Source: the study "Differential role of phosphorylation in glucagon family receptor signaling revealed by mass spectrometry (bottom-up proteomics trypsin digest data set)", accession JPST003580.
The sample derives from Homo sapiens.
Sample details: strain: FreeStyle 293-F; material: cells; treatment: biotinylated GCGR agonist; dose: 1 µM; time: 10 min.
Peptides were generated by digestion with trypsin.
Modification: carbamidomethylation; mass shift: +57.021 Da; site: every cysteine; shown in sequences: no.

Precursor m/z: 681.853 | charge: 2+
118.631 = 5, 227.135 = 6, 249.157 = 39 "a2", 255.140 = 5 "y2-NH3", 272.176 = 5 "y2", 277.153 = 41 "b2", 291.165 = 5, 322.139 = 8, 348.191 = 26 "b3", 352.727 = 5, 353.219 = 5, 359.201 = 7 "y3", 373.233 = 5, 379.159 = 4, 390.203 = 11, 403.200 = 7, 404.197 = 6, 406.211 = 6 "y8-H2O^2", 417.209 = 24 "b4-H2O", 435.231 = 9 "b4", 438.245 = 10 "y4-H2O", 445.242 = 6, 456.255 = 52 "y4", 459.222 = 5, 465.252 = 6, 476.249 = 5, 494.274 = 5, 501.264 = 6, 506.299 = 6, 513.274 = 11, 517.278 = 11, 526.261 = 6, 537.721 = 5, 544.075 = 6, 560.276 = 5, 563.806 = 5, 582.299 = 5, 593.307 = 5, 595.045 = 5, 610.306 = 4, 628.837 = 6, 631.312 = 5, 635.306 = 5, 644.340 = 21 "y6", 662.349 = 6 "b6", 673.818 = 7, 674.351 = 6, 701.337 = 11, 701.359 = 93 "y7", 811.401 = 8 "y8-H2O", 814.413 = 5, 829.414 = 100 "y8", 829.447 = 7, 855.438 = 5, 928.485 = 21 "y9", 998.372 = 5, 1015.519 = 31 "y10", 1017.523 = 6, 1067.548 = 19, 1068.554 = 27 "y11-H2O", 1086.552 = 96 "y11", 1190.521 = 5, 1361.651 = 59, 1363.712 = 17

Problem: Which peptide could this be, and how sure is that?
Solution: YIASVQGSTPSPR - confident, 99%

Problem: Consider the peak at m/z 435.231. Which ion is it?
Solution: The m/z 435.231 peak is b4, meaning the first 4 residues (YIAS), charge 1+.

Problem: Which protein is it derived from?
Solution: E3 SUMO-protein ligase RanBP2 (RANBP2, P49792), residues 11 to 23.

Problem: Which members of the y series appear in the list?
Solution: y2, y3, y4, y6, y7, y8, y9, y10 and y11.

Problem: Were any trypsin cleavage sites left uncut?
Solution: Zero.